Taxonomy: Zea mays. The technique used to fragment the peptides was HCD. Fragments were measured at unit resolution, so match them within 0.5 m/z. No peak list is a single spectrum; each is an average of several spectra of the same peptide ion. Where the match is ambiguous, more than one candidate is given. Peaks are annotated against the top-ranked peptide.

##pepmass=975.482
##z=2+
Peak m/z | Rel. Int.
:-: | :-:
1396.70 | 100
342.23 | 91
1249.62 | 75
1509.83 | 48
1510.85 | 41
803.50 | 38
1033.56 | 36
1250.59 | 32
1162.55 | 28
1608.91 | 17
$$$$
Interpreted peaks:
| m/z | ion |
|---|---|
| 342.23 | b3 |
| 803.50 | y7 |
| 1033.56 | y9 |
| 1162.55 | y10 |
| 1249.62 | y11 |
| 1250.59 | y11 13C |
| 1396.70 | y12 |
| 1509.83 | y13 |
| 1510.85 | y13 13C |
| 1608.91 | y14 |
Leading candidate: NVQVIFSEETSNEIQGR [90%]
Elemental formula: C82H132N24O31
Calculated mass: 1948.9490 Da
Matched intensity: 100%
Cleavages seen: 7 of 16
Stretches of unproven order: N1-Q3, E9-T10, S11-R17